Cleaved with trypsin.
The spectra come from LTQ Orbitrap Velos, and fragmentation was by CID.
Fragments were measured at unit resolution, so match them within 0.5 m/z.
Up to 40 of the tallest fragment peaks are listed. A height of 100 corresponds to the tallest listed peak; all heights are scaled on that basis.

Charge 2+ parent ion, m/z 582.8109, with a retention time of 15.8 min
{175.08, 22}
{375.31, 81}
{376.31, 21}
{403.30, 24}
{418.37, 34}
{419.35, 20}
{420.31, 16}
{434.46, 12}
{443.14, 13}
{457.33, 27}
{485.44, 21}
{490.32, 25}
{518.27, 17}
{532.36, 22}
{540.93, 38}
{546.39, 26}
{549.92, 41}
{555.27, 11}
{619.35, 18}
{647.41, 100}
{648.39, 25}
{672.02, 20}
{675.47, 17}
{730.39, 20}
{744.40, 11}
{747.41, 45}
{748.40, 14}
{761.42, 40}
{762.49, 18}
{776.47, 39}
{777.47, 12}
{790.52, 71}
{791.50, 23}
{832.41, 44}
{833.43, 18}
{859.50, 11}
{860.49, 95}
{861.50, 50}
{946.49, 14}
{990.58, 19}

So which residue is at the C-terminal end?
Residue: arginine (R).

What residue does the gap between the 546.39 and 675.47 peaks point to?
That is a gap of 129.08, so it matches glutamate (E) (residue mass 129.04).

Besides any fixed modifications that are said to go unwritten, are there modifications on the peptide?
Yes. Reportable: an iTRAQ 8-plex tag on the N-terminus.

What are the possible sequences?
[iTRAQ8plex]-LQEDAER, high, 99%

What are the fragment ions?
y1 = 175.08, y3 = 375.31, y3 13C = 376.31, b1 = 418.37, y4 = 490.32, b2 = 546.39, y5 = 619.35, a3 = 647.41, b3 = 675.47, y6-NH3 = 730.39, y6 = 747.41, y6 13C = 748.40, b4 = 790.52, b4 13C = 791.50, b6 = 990.58

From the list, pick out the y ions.
y1, y3, y4, y5 and y6.

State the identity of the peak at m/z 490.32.
Ion: y4. m/z: 490.32. Corresponds to the last 4 residues (DAER), charge 1+.

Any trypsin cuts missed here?
It has none.

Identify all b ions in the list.
b1, b2, b3, b4 and b6.